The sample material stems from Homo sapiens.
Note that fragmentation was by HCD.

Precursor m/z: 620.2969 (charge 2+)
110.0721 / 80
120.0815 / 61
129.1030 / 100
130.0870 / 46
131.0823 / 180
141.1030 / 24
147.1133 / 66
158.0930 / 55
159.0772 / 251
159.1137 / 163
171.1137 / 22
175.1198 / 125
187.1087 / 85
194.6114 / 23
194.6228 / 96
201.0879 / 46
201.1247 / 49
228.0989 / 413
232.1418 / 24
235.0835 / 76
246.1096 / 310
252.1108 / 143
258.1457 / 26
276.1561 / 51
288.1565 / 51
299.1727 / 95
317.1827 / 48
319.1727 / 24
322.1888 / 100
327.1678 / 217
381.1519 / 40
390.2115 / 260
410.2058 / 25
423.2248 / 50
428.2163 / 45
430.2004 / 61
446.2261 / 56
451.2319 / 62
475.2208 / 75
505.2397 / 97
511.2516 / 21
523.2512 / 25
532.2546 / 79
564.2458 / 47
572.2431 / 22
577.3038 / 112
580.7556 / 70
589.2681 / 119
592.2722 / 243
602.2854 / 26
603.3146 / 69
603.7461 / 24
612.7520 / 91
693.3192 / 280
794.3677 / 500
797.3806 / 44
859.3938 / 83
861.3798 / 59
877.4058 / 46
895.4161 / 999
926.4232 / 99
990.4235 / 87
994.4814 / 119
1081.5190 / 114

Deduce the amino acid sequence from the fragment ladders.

Neutral precursor mass: 1238.579 Da, from m/z 620.2969 at charge 2+.

y fragments, read from the C-terminus, starting with one water and one proton (19.018):
y1 175.1198: +156.1020 = R
y2 232.1418: +57.0220 = G
y3 319.1727: +87.0309 = S
y4 390.2115: +71.0388 = A
y5 505.2397: +115.0282 = tentatively D
y6 592.2722: +87.0325 = S
y7 693.3192: +101.0470 = T
y8 794.3677: +101.0485 = T
y9 895.4161: +101.0484 = T
y10 994.4814: +99.0653 = V
y11 1081.5190: +87.0376 = S
Taking the last y ion from MH+ leaves 158.07 = tentatively A + S, or G + T, order unknown

b fragments, read from the N-terminus, starting with one proton (1.007):
b2 159.0772: +158.0699 = tentatively A + S, or G + T, order unknown
b3 246.1096: +87.0324 = S
b5 446.2261: +200.1165 = tentatively L/I + S, or T + V, order unknown

From these steps alone: [158.0699]SVTTTS[115.0282]ASGR.

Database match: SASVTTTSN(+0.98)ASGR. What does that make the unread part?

158.0699 Da is SA, whose residues add up to 158.069.
115.0282 Da is N(+0.98), whose residues add up to 115.027.
Whole peptide: calculated 1238.574 Da, measured 1238.579.

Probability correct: 99%
Identified fragments: 131.0823 (a2) | 158.0930 (y1-NH3) | 159.0772 (b2) | 159.1137 (int SV-CO) | 175.1198 (y1) | 187.1087 (int SV) | 201.1247 (int VT) | 228.0989 (b3-H2O) | 232.1418 (y2) | 246.1096 (b3) | 258.1457 (int ASV) | 288.1565 (int SVT) | 319.1727 (y3) | 327.1678 (b4-H2O) | 390.2115 (y4) | 428.2163 (b5-H2O) | 446.2261 (b5) | 505.2397 (y5) | 532.2546 (y11-H2O^2) | 592.2722 (y6) | 693.3192 (y7) | 794.3677 (y8) | 877.4058 (y9-H2O) | 895.4161 (y9) | 994.4814 (y10) | 1081.5190 (y11)